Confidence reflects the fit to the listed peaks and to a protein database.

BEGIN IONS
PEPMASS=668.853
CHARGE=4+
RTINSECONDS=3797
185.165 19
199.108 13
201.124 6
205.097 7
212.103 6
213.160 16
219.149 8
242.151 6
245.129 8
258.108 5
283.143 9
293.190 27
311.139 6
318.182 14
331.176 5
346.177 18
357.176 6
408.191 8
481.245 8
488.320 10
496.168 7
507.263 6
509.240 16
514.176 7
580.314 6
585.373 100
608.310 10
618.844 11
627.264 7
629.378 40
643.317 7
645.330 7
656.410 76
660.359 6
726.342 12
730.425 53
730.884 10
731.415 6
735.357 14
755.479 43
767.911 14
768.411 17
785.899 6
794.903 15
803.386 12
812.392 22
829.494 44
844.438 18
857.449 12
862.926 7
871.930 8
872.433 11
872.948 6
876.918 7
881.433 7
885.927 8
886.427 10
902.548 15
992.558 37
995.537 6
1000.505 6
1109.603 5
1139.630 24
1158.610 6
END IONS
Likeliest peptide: QEGSEIVYGGHALAGPGFFVAPTVIR - 0.90
Mods: none
Chemical formula: C123H186N32O35
Theoretical neutral mass: 2671.3758 Da
Matched intensity: 41%
Bonds covered: 8 of 25
From protein: Aldehyde dehydrogenase family protein (GPY51_15610, A0A6L9JTV6)
Organism: Photorhabdus laumondii
Measured neutral mass: 2671.383 Da
Interpreted peaks: internal GPG (212.10), internal LAG (242.15), b2 (258.11), internal AGPG (283.14), y5++ (293.19), internal FVA (318.18), y4 (488.32), b5-NH3 (514.18), y5 (585.37), b6-NH3 (627.26), y6 (656.41), b15++ (735.36), y7 (755.48), b17-H2O++ (803.39), b17++ (812.39), b18-H2O++ (876.92), b18++ (885.93), b18++ isotope (886.43), y8 (902.55)

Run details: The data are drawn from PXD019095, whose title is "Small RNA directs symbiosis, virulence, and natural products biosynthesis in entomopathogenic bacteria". The sample is from Photorhabdus laumondii. The study examines how the Hfq-dependent small RNA ArcZ controls specialized metabolite production in entomopathogenic bacteria by base-pairing with the mRNA of the repressor HexA. Label-free proteomics of bacterial cell pellets was used alongside transcriptomics to describe the regulon. Proteins were proteolysed with trypsin. Data were collected on Q Exactive.